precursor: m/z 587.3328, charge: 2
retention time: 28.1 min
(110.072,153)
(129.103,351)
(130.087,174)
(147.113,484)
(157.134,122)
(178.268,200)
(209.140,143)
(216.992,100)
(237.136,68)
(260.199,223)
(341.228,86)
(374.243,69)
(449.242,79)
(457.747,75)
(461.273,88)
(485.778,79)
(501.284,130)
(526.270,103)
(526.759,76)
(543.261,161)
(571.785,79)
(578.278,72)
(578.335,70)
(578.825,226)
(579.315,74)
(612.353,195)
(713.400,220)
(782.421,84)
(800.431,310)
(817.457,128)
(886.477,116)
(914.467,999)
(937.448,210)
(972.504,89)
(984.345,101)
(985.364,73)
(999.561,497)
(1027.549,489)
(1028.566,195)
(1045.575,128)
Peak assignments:
129.103	y1-H2O
130.087	y1-NH3
147.113	y1
157.134	a2
260.199	y2
341.228	b3
374.243	y3
457.747	b9 2+
461.273	y4
578.335	prec-H2O 2+
578.825	prec-NH3 2+
612.353	b6
713.400	b7
782.421	b8-H2O
800.431	b8
886.477	a9
914.467	b9
972.504	y9-NH3
999.561	a10
1027.549	b10
Sequence: AIREAATSNLK
Posterior probability: 0.99
Formula: C49H88N16O17 | Calculated monoisotopic mass: 1172.6513 Da | Precursor error: -0.2 ppm | Share of listed intensity explained: 68% | Backbone bonds with an ion: 6 of 10 | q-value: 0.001 | Taxon: Homo sapiens | Measured neutral mass: 1172.651 Da

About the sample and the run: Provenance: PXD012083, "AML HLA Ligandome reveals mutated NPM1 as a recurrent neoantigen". Sample species: Homo sapiens. Experimental condition: clinical group: acute myeloid leukemia; extract: HLA-bound peptides (immunoprecipitation). Note that the peptides were measured with no protease digestion. MS/MS fragmentation: HCD.